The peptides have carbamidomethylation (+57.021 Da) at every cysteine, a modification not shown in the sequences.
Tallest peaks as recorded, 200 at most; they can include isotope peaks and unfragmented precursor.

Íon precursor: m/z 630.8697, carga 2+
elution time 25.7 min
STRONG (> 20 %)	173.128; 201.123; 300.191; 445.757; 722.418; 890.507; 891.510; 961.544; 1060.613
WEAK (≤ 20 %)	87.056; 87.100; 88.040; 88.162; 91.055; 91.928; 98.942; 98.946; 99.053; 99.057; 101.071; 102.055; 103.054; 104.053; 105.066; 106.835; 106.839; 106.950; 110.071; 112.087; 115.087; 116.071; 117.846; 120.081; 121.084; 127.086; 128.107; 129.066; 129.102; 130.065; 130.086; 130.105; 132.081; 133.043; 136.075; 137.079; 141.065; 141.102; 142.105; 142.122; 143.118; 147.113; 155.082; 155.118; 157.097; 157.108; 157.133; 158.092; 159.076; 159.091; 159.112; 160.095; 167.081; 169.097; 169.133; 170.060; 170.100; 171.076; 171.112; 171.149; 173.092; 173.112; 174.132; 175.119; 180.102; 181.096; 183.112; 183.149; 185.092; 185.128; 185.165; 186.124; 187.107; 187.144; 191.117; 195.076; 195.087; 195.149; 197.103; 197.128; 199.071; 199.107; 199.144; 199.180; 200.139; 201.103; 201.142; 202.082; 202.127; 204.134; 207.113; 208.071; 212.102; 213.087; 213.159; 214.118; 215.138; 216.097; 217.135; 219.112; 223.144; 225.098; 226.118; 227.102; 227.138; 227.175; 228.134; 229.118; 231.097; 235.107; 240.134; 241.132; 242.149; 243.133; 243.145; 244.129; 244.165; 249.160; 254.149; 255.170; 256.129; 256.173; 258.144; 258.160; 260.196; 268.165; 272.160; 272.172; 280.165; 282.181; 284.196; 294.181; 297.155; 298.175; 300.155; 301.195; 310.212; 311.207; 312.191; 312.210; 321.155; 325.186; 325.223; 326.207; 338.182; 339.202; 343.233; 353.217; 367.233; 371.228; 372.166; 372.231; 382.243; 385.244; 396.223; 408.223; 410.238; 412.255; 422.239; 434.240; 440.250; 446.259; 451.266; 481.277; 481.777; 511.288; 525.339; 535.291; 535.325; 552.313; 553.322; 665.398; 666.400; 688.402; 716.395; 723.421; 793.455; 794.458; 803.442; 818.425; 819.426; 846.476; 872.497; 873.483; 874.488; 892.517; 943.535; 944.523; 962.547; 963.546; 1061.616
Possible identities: {"SIVAPAGITLYR": "99%"}
Mods: none; Precursor mass error: +0.9 ppm; Share of listed intensity explained: 78%; Backbone bonds with an ion: 10 of 11; Protein: Diaminopimelate decarboxylase (lysA, L7VTS4); Residues: 293-304; Species: Thermoclostridium stercorarium
Peak assignments: 175.119 y1 | 338.182 y2 | 451.266 y3 | 552.313 y4 | 665.398 y5 | 722.418 y6 | 793.455 y7 | 890.507 y8 | 445.757 y8++ | 961.544 y9 | 481.277 y9++ | 1060.613 y10 | 201.123 b2 | 300.191 b3 | 371.228 b4 | 157.108 y1-H2O | 158.092 y1-NH3 | 321.155 y2-NH3 | 434.240 y3-NH3 | 535.291 y4-NH3 | 872.497 y8-H2O | 873.483 y8-NH3 | 943.535 y9-H2O | 944.523 y9-NH3 | 183.112 b2-H2O | 282.181 b3-H2O | 353.217 b4-H2O | 173.128 a2 | 343.233 a4 | 101.071 AG-CO internal | 129.066 AG internal | 141.102 AP-CO internal | 143.118 VA-CO internal | 169.097 AP internal | 171.112 VA internal | 185.165 IV-CO internal | 187.144 IT-CO internal | 197.128 IT-H2O internal | 213.159 IV internal | 215.138 IT internal | 226.118 PAG internal | 240.134 APA internal | 242.149 AGI internal | 254.149 GIT-H2O internal | 268.165 VAP internal | 272.160 GIT internal | 284.196 IVA internal | 297.155 APAG internal | 339.202 VAPA internal | 385.244 GITL internal | 440.250 PAGIT internal | 112.087 immonium R-NH3 | 136.075 immonium Y | 137.079 immonium Y M+1 | 142.105 AP-CO internal M+1 | 170.100 AP internal M+1 | 174.132 a2 M+1 | 202.127 b2 M+1 | 301.195 b3 M+1 | 372.231 b4 M+1 | 446.259 y8++ M+1 | 481.777 y9++ M+1 | 666.400 y5 M+1 | 723.421 y6 M+1 | 794.458 y7 M+1 | 874.488 y8-NH3 M+1 | 891.510 y8 M+1 | 892.517 y8 M+2 | 962.547 y9 M+1 | 963.546 y9 M+2 | 1061.616 y10 M+1

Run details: Experimental condition: organism: SEM1b microbial consortium (Ruminiclostridium thermocellum, Coprothermobacter proteolyticus, Methanothermobacter thermautotrophicus and others); material: cells from culture; medium: spruce cellulose medium; time: 18 h. Proteins were cut into peptides with trypsin. The fragmentation method was HCD, and the measurements were made on Q Exactive.